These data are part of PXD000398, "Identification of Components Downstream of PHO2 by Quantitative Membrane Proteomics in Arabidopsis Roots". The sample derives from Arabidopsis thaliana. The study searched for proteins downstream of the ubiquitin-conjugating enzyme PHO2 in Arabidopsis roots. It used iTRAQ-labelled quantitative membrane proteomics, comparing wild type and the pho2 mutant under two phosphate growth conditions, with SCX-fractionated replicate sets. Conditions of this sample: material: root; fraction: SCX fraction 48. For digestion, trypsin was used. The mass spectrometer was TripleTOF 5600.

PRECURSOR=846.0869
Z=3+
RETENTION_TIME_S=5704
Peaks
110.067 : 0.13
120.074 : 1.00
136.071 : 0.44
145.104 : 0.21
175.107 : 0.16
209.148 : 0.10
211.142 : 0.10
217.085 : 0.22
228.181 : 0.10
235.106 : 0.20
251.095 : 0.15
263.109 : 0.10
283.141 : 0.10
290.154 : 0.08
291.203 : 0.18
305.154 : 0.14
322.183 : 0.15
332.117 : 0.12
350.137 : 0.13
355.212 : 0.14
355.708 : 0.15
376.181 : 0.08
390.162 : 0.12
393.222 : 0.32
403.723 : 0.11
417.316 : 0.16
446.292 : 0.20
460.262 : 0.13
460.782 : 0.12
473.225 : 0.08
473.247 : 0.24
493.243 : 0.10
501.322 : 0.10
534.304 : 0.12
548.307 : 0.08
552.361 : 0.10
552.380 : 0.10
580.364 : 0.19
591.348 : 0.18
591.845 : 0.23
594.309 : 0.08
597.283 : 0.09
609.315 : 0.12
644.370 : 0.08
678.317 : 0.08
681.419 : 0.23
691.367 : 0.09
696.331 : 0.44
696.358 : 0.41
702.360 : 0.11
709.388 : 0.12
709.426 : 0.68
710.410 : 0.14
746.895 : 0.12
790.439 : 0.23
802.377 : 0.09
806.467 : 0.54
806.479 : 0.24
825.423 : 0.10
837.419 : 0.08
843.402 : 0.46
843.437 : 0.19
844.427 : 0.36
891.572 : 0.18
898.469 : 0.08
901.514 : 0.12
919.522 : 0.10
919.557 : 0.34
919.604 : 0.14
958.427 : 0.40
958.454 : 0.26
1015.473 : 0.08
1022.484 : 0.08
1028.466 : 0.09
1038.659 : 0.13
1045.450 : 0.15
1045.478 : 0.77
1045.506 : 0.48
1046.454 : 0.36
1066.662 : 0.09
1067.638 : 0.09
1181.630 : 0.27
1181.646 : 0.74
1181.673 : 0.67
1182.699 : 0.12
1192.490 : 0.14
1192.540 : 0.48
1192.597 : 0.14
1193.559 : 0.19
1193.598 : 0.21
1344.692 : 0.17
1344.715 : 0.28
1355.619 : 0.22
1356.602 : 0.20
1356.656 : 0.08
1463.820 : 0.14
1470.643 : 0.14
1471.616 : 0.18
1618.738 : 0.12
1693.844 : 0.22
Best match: (itraq4)-K(itraq4)YEPLFDYFSDFSSEAFR
P(correct): 99%
Molecular formula: C115[13C]6H166N24[15N]2O34; Calculated mass: 2535.2202 Da; Precursor mass error: +7.4 ppm; Cleavages seen: 14 of 17; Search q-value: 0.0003; Observed mass: 2535.239 Da; Order taken from the database: K1-Y2, S14-E15, F17-R18
Interpreted peaks: 1181.646: b7; 709.426: b3; 806.467: b4; 1192.540: y10; 843.402: y7; 696.331: y6; 958.427: y8; 919.557: b5; 393.222: y3; 1344.715: b8; 681.419: a3; 1693.844: b11; 580.364: b2; 322.183: y2; 1045.450: y9; 355.212: b3 2+; 305.154: y5 2+; 1470.643: y12; 350.137: FSD internal; 552.380: a2; 678.317: y6-H2O